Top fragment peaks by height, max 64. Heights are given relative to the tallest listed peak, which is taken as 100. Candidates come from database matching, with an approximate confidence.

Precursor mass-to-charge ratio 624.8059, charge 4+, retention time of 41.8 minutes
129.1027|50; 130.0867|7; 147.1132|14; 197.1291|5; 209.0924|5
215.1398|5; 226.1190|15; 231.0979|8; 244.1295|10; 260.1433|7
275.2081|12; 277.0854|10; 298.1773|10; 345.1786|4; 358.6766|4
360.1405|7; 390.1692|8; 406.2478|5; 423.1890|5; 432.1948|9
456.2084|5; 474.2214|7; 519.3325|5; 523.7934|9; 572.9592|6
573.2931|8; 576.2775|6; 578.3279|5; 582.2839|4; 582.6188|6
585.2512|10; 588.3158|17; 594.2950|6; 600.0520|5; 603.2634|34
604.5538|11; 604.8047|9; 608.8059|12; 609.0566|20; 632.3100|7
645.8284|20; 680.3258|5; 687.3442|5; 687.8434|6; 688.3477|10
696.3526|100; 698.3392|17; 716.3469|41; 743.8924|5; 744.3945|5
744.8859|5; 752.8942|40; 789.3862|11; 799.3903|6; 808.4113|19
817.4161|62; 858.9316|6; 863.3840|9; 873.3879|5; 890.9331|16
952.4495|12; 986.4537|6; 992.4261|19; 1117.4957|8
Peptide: DKTEELM(ox)ELTDEQRNELMKK
Confidence: high, 99%
Not ruled out: none
Formula: C102H174N28O40S2; Mass error: +2.5 ppm; Share of listed intensity explained: 84%; Bonds covered: 15 of 19; Source protein: Ubiquitin carboxyl-terminal hydrolase 47 (USP47, Q96K76); Location: 1319-1338; Species: Homo sapiens; Neutral mass: 2495.194 Da
Marked peaks: {"y1-H2O": 129.1027, "y1-NH3": 130.0867, "y1": 147.1132, "int LT-H2O": 197.1291, "int LT": 215.1398, "b2-H2O": 226.1190, "int TE": 231.0979, "b2": 244.1295, "int MK": 260.1433, "y2": 275.2081, "int M(ox)E": 277.0854, "b3": 345.1786, "b6++": 358.6766, "int TEE": 360.1405, "int ELM(ox)": 390.1692, "y3": 406.2478, "b7-H2O++": 423.1890, "b7++": 432.1948, "b4-H2O": 456.2084, "b4": 474.2214, "y4": 519.3325, "y8++": 523.7934, "b5-H2O": 585.2512, "y9++": 588.3158, "y14+++": 594.2950, "b5": 603.2634, "p-CH4SO++++": 608.8059, "p-CH4SO++++ iso1": 609.0566, "y10++": 645.8284, "y11-H2O++": 687.3442, "y11-NH3++": 687.8434, "a6": 688.3477, "y11++": 696.3526, "b6-H2O": 698.3392, "b6": 716.3469, "y12-H2O++": 743.8924, "y12-H2O++ iso1": 744.3945, "y12++": 752.8942, "b7-CH4SO": 799.3903, "y13-H2O++": 808.4113, "y13++": 817.4161, "y14-CH4SO++": 858.9316, "b7": 863.3840, "y14++": 890.9331, "b8": 992.4261}

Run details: This sample is of Homo sapiens origin. Digestion: trypsin. Acquired with HCD fragmentation.